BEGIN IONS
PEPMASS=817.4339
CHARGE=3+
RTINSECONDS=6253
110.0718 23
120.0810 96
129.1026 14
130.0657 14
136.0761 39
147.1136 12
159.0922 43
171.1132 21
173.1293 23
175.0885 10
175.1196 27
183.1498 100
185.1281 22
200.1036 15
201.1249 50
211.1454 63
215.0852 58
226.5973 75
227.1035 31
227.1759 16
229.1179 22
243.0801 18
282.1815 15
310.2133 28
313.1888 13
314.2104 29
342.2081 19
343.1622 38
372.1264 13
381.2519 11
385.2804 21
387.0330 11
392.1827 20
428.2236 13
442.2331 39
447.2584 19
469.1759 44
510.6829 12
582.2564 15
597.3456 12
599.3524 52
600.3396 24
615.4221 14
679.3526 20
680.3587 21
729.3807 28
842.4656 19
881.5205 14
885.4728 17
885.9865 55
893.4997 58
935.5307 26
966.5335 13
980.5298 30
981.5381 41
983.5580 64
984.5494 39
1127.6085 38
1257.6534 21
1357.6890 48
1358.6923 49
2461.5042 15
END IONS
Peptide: C(+39.99)VEPLVSLLVTEFSPAQHSVVR [favoured, 75%] / anything else [outside chance, 25%]
Observed mass: 2449.280 Da
Fragment ions:
mz,ion
175.1196,y1
597.3456,y5
893.4997,y8
447.2584,y8^2+
980.5298,y9
1127.6085,y10
1357.6890,y12
679.3526,y12^2+
885.4728,y16^2+
243.0801,b2
372.1264,b3
469.1759,b4
582.2564,b5
215.0852,a2
310.2133,internal PLV
314.2104,internal SLL
110.0718,Imm-H
120.0810,Imm-F
1358.6923,y12 iso1

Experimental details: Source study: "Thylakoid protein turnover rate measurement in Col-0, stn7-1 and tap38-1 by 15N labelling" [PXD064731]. The sample was taken from Arabidopsis thaliana. Recorded for this sample: strain: Col-0; genotype: wild type; treatment: 15N metabolic labelling. Proteolysis: trypsin. Acquired on Orbitrap Exploris 240 with HCD.